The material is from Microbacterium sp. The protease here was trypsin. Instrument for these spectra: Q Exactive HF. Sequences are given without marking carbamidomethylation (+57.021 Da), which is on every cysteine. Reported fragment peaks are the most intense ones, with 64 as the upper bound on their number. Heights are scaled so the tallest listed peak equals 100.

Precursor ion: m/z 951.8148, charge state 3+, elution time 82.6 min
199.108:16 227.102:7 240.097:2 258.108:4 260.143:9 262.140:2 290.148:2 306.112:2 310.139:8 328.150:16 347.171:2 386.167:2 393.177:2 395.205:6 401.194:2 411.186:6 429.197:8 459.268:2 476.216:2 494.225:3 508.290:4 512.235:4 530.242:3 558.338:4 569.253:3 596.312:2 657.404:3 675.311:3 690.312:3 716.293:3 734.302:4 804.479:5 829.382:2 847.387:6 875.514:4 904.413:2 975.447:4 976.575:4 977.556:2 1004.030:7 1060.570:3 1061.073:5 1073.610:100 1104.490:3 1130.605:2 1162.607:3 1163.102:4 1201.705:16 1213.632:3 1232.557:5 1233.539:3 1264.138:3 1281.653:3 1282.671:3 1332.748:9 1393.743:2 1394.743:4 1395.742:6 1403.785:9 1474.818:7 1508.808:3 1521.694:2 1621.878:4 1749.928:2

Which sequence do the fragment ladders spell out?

The precursor is at m/z 951.8148, its charge is 3+, and its neutral mass is 2852.423 Da.

Start at 19.018 (water plus a proton) and follow the y series from the C-terminus:
y? 459.268: +440.250 = a stretch that the mass alone does not identify
y? 558.338: +99.070 = V
y? 657.404: +99.066 = V
y? 804.479: +147.075 = F
y? 875.514: +71.035 = A
y? 1073.610: +198.096 = a mass that would fit P + T
y? 1201.705: +128.095 = K
y? 1332.748: +131.043 = M
y? 1403.785: +71.037 = A
y? 1474.818: +71.033 = A
y? 1621.878: +147.060 = F
y? 1749.928: +128.050 = Q
Whole peptide (MH+) minus the last y ion: 1103.50 = a stretch that the mass alone does not identify

b ladder as read from the N-terminus, with a proton (1.007) as the base:
b2 199.108: +198.101 = a mass that would fit P + T
b3 328.150: +129.042 = E
b4 429.197: +101.047 = T
b5 530.242: +101.045 = T
b7 734.302: +204.060 = a mass that would fit G + M(+15.99)
b8 847.387: +113.085 = L/I
b9 904.413: +57.026 = G
b10 975.447: +71.034 = A
b11 1104.490: +129.043 = E
b12 1232.557: +128.067 = Q
b? 1521.694: +289.137 = a stretch that the mass alone does not identify

The steps fix <198.101>ETT<204.060>LGAEQFAAMK<198.096>AFVV<440.250>, where a mass stands for residues that they leave open. L stands for leucine or isoleucine, which have the same mass.

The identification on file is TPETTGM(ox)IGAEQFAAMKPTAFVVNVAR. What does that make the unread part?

TP weighs 198.100, for the gap of 198.101.
GM(ox) weighs 204.057, for the gap of 204.060.
PT weighs 198.100, for the gap of 198.096.
NVAR weighs 440.250, for the gap of 440.250.
The peptide's calculated mass is 2852.420 Da.

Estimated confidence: 98%
Explained peaks: 459.268 = y4+ | 558.338 = y5+ | 657.404 = y6+ | 804.479 = y7+ | 875.514 = y8+ | 1073.610 = y10+ | 1201.705 = y11+ | 1332.748 = y12+ | 1403.785 = y13+ | 1474.818 = y14+ | 1621.878 = y15+ | 1749.928 = y16+ | 1004.030 = y19++ | 1060.570 = y20++ | 1162.607 = y22++ | 199.108 = b2+ | 328.150 = b3+ | 429.197 = b4+ | 530.242 = b5+ | 734.302 = b7+ | 847.387 = b8+ | 904.413 = b9+ | 975.447 = b10+ | 1104.490 = b11+ | 1232.557 = b12+ | 1521.694 = b15+ | 1130.605 = y22-CH4SO++ | 310.139 = b3-H2O+ | 411.186 = b4-H2O+ | 512.235 = b5-H2O+ | 569.253 = b6-H2O+ | 716.293 = b7-H2O+ | 829.382 = b8-H2O+ | 227.102 = int PE | 240.097 = int EQ-H2O | 258.108 = int EQ | 260.143 = int MK | 290.148 = int FAA | 306.112 = int TGM(ox) | 347.171 = int QFA | 386.167 = int GAEQ | 476.216 = int AEQF | 1061.073 = y20++ isotope | 1163.102 = y22++ isotope